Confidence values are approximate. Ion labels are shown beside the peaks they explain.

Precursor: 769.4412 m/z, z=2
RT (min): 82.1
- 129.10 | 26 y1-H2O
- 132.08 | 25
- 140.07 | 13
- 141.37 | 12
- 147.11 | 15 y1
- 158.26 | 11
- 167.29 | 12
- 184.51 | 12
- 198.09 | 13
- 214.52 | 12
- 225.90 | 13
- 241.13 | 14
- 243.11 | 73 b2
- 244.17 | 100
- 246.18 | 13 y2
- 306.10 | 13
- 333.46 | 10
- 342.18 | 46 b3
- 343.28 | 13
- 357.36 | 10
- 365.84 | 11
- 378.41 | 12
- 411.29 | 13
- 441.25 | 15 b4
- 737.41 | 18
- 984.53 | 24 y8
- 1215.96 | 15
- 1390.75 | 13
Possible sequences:
1. [Carbamidomethyl]-GQVVIPVRQEEVK (confidence 0.70)
2. something else (confidence 0.30)
Observed mass: 1536.868 Da

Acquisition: Conditions of this sample: organism: Helicobacter pylori. The protease used was trypsin.